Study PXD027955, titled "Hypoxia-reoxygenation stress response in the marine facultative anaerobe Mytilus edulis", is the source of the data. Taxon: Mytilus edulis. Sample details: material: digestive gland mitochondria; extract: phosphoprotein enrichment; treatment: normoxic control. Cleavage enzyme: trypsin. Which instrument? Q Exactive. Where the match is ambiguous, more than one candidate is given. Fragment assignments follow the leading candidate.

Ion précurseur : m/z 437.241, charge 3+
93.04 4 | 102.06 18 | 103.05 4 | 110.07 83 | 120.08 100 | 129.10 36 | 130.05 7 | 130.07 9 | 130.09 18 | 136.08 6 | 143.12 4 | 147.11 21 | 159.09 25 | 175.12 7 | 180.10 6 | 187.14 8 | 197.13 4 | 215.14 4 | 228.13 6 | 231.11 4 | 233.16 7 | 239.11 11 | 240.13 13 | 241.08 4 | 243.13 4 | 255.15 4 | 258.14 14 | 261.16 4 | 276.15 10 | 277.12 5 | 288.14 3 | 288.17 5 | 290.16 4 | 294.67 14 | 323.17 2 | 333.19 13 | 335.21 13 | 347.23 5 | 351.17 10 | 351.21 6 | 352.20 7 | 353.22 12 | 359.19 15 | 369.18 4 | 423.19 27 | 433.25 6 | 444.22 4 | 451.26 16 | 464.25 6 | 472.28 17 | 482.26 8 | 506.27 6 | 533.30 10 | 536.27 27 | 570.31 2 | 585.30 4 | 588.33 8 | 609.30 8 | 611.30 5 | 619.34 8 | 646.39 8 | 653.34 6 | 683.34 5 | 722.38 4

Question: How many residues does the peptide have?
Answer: It has 10 residues.

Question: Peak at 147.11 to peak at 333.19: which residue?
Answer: It works out to 186.08, which fits tryptophan (W) (residue mass 186.08).

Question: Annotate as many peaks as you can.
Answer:
imm. E	102.06
imm. H	110.07
imm. F	120.08
y1-18	129.10
y1-17	130.09
y1	147.11
imm. W	159.09
int. TI-28	187.14
int. TI-18	197.13
int. TI	215.14
int. LF-28	233.16
b2	239.11
int. LF	261.16
int. FE	277.12
b5^2	294.67
y2	333.19
b6^2	351.21
b3	352.20
b4-18	433.25
y3-18	444.22
b4	451.26
b5-18	570.31
b5	588.33
y4	609.30

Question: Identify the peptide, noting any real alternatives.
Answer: HTIVHLFEWK, probability 99%

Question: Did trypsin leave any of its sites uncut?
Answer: No missed sites.